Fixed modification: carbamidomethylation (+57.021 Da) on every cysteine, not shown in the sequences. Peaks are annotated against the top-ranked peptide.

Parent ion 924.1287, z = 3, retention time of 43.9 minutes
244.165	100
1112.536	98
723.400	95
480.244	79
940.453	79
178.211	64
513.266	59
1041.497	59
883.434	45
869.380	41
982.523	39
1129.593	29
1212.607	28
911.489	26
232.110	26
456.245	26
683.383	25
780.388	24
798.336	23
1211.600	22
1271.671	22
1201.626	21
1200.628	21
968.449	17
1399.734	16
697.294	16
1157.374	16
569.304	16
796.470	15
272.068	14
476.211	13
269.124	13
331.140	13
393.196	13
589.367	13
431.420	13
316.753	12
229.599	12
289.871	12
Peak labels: 244.165 y_2 +PK; 456.245 y_4 +PD; 513.266 y_5 +G; 723.400 y_7 +PL; 883.434 y_8 +C; 940.453 y_9 +G; 1041.497 y_10 +T; 1112.536 y_11 +A; 1211.600 y_12 +V; 683.383 b_7; 796.470 b_8 +L; 911.489 b_9 +D; 982.523 b_10 +A; 1129.593 b_11 +F; 1200.628 b_12 +A; 1271.671 b_13 +A; 1399.734 b_14 +Q; 780.388 b_15++ +C; 331.140 int. CVA; 480.244 int. PLGPD; 1201.626 b_12 isotope; 1212.607 y_12 isotope
Peptide call: VKGQQAALDAFAAQCVATGCPLGPDPK - secure
Modifications: only the fixed ones | Chemical formula: C119H192N34O38S2 | Monoisotopic mass: 2769.3578 Da | Precursor error: +2.3 ppm | Explained intensity: 74% | Backbone bonds with an ion: 17 of 26 | Observed mass: 2769.364 Da

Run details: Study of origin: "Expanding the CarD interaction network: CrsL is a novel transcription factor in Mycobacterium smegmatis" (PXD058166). The sample was obtained from Mycolicibacterium smegmatis. The sample: material: cells; genotype: wild type (untagged); time: stationary phase (24 h); medium: Middlebrook 7H9 with 0.2% glycerol and 0.05% Tween 80; extract: anti-FLAG immunoprecipitation eluate. Enzyme: trypsin. Precursors were fragmented using HCD; instrument: Orbitrap Fusion Lumos.